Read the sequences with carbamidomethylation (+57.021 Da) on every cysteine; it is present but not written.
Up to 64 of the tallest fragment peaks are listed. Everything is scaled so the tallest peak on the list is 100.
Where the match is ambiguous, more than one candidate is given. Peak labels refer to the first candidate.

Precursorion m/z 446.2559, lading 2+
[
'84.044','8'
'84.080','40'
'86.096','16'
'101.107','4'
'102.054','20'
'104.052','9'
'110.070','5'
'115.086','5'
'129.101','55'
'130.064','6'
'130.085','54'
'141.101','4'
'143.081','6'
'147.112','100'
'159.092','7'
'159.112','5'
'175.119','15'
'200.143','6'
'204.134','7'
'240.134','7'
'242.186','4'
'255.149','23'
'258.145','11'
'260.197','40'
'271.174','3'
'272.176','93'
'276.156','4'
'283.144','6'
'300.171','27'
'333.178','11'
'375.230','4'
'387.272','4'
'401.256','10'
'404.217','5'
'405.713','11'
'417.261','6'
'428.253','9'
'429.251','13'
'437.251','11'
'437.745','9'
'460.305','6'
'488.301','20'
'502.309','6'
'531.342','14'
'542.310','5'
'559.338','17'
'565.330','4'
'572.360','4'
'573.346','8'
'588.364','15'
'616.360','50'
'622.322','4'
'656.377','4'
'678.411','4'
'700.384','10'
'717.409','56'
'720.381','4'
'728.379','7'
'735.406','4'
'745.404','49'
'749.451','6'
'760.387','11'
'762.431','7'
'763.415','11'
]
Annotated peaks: 84.044 is E-H2O immonium, 84.080 is K-NH3 immonium, 86.096 is L/I immonium, 101.107 is K immonium, 102.054 is E immonium, 115.086 is int. AA-CO, 129.101 is y1-H2O, 130.085 is y1-NH3, 143.081 is int. AA, 147.112 is y1, 258.145 is y2-H2O, 276.156 is y2, 300.171 is b6-NH3++, 333.178 is y3, 404.217 is y4, 417.261 is b3, 437.251 is precursor-H2O++, 437.745 is precursor-NH3++, 460.305 is a4, 488.301 is b4, 531.342 is a5, 542.310 is b5-NH3, 559.338 is b5, 588.364 is a6, 616.360 is b6, 622.322 is y6, 717.409 is a7, 728.379 is b7-NH3, 735.406 is y7, 745.404 is b7
Match: RLFAAGEK 99%
Modifications: none
Backbone bonds with an ion: 7 of 7
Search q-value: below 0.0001
Precursor neutral mass: 890.497 Da
Order not fixed by the main ion series: none

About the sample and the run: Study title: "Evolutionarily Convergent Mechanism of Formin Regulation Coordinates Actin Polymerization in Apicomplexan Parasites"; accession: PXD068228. Organism: Toxoplasma gondii ME49. Conditions of this sample: strain: ME49; extract: in-gel tryptic digest. Protein digestion was performed with trypsin. Spectrometer: Orbitrap Eclipse.